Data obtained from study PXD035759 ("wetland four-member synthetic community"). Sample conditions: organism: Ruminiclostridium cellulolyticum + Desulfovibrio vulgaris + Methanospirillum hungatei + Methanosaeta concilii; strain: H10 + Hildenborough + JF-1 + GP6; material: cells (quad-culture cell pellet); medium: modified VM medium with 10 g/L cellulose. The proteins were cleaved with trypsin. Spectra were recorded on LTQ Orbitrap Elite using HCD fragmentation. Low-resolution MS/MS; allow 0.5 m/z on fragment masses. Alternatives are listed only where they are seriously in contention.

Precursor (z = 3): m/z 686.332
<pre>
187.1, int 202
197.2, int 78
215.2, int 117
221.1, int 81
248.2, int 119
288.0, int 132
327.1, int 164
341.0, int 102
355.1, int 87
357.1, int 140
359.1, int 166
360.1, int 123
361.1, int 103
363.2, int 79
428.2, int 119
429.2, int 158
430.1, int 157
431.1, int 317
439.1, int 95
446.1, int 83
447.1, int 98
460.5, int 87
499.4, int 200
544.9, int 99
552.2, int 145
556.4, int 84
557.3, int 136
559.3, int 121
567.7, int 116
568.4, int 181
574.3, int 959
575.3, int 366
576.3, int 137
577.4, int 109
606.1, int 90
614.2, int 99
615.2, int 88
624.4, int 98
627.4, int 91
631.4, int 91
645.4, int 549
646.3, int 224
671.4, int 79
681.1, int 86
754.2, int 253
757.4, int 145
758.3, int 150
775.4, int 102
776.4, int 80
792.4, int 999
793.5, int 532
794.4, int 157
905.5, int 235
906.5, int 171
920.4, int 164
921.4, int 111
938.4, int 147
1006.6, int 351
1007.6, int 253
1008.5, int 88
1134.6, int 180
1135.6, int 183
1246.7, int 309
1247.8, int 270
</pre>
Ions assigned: y2 +TK 248.2, y3 +D 363.2, y5 +PN 574.3, y6 +A 645.4, y7 +F 792.4, y8 +L 905.5, y9 +T 1006.6, b4 359.1, b5 +S 446.1, b7 +NA 631.4, b9 +GS 775.4, b10 +Y 938.4, y5-H2O 556.4, y5-NH3 557.3, b5-H2O 428.2, b8-NH3 671.4, b9-H2O 757.4, b9-NH3 758.3, b10-H2O 920.4, b13-H2O^2+ 624.4, y5 M+1 575.3, y6 M+1 646.3, y7 M+1 793.5, y8 M+1 906.5, b10-H2O M+1 921.4, y9 M+1 1007.6
Top candidate: AADTSNAGSYITLFAPNDTK, 0.99
Molecular formula: C89H137N23O33 | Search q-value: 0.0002 | Source protein: Uncharacterized protein (Ccel_2529, B8I692) | Species: Ruminiclostridium cellulolyticum | Neutral mass: 2055.974 Da